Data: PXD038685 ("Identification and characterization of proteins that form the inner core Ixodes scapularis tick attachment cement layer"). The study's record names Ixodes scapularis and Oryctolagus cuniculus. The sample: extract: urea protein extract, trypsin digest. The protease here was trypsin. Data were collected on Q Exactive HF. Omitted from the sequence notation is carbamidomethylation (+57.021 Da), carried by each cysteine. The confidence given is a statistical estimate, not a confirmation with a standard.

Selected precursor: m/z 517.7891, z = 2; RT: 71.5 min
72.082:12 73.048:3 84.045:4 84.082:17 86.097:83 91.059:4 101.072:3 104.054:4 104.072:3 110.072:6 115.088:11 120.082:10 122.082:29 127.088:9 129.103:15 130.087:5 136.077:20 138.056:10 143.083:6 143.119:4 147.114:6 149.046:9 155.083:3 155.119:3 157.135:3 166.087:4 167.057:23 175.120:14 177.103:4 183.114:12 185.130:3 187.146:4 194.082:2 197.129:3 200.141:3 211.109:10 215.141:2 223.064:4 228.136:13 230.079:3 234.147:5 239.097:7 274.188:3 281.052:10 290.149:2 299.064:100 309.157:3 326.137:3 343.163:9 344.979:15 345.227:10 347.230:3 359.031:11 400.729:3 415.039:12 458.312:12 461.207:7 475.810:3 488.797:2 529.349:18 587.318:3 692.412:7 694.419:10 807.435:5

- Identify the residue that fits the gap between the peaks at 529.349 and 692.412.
  Observed 163.063, residue mass 163.063, matched to tyrosine (Y).

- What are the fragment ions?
  72.082 → immonium V
86.097 → immonium L/I
136.077 → immonium Y
175.120 → y1
200.141 → a2
211.109 → b2-NH3
228.136 → b2
274.188 → y2
326.137 → b3-NH3
343.163 → b3
345.227 → y3
458.312 → y4
529.349 → y5
692.412 → y6
807.435 → y7

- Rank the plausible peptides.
  LNDYALAVR, probability 0.99

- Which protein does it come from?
  Cytochrome c oxidase subunit 5A, mitochondrial (8034582, B7Q1Q0, Ixodes scapularis), residues 91 to 99.

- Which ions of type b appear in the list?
  b2 and b3.